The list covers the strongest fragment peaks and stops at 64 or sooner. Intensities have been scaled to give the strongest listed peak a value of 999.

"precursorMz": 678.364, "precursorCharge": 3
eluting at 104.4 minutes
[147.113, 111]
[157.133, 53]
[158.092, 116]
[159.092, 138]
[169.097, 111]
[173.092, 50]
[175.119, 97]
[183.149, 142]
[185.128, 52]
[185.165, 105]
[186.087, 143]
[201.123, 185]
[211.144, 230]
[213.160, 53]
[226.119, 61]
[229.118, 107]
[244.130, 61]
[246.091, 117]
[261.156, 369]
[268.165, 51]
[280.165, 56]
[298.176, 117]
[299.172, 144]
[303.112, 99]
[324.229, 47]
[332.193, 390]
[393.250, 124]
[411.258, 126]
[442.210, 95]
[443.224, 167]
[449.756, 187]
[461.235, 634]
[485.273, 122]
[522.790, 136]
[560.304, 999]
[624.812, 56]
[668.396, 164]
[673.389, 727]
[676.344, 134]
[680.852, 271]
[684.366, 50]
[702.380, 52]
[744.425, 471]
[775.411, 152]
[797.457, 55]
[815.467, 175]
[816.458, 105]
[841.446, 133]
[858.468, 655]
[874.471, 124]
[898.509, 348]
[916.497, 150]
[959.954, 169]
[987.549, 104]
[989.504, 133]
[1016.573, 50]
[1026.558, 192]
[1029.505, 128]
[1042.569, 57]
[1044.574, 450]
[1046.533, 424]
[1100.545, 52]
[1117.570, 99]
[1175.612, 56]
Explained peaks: 147.113 -> y1 +K, 261.156 -> y2 +N, 332.193 -> y3 +A, 461.235 -> y4 +E, 560.304 -> y5 +V, 673.389 -> y6 +L, 744.425 -> y7 +A, 858.468 -> y8 +N, 989.504 -> y9 +M, 1046.533 -> y10 +G, 1117.570 -> y11 +A, 211.144 -> b2 +LP, 324.229 -> b3 +L, 411.258 -> b4 +S, 668.396 -> b7 +LSG, 815.467 -> b8 +F, 987.549 -> b10 +TA, 1044.574 -> b11 +G, 1175.612 -> b12 +M, 244.130 -> y2-NH3, 443.224 -> y4-H2O, 841.446 -> y8-NH3, 1029.505 -> y10-NH3, 1100.545 -> y11-NH3, 393.250 -> b4-H2O, 797.457 -> b8-H2O, 898.509 -> b9-H2O, 1026.558 -> b11-H2O, 183.149 -> a2, 1016.573 -> a11, 157.133 -> internal AL-CO, 158.092 -> internal NA-CO, 173.092 -> internal TA, 185.128 -> internal AL, 185.165 -> internal LV-CO, 186.087 -> internal NA, 201.123 -> internal LS, 213.160 -> internal LV, 229.118 -> internal VE, 246.091 -> internal MN, 280.165 -> internal PLS-H2O, 298.176 -> internal PLS, 299.172 -> internal NAL, 303.112 -> internal GMN
Shortlist: {"LPLSLSGFTAGMNALVEANK": "very high"}
Backbone bonds with an ion: 16 of 19 | Order taken from the database: L1-P2, L5-G7

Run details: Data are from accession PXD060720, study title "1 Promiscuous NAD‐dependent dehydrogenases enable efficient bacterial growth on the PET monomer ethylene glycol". Sample from Paracoccus denitrificans SD1. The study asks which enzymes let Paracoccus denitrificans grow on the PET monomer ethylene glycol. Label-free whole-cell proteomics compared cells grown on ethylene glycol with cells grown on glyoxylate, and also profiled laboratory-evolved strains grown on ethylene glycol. Protein cleavage by trypsin. Acquisition: HCD on Orbitrap Exploris 480.